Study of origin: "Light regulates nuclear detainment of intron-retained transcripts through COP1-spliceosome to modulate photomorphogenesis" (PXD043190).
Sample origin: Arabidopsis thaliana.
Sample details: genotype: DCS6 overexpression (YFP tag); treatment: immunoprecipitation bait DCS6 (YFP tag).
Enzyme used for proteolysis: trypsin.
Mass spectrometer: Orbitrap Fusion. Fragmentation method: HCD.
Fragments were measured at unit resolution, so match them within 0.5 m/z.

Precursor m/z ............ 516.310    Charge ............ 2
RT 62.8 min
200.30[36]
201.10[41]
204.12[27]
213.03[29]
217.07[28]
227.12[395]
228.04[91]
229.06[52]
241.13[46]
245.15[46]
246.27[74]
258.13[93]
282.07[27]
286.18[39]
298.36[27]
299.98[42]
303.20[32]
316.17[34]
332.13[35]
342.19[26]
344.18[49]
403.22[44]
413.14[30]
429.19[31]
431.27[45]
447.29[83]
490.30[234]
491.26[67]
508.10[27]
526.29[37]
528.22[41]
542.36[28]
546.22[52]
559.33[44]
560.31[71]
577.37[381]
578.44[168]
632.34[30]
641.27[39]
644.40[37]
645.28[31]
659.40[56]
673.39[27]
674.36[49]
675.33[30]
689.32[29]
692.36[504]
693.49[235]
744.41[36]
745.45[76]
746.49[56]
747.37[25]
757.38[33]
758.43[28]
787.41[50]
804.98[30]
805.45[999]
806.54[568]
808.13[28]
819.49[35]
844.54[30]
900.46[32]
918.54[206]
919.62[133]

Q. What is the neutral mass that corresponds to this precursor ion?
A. 1030.605 Da, calculated as (m/z − 1.00728) × 2.

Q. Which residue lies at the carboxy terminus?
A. Lysine, i.e. K.

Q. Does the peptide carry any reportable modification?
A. Modifications to report: none.

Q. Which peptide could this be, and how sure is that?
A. LLIDSPFVK (0.99)

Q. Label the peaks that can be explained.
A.
246.27  y2
490.30  y4
577.37  y5
692.36  y6
805.45  y7
918.54  y8
227.12  b2
542.36  b5
559.33  y5-H2O
560.31  y5-NH3
674.36  y6-H2O
787.41  y7-H2O
491.26  y4 isotope
578.44  y5 isotope
693.49  y6 isotope
806.54  y7 isotope
919.62  y8 isotope

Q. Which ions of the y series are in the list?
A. y2, y4, y5, y6, y7 and y8.

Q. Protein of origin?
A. Helicase ATP-binding domain-containing protein (AXX17_At5g33380, A0A178UJD5), residues 764 to 772; the same sequence is also encoded elsewhere (other genes: 4).

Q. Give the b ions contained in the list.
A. b2 and b5.

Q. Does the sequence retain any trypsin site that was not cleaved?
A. None were missed.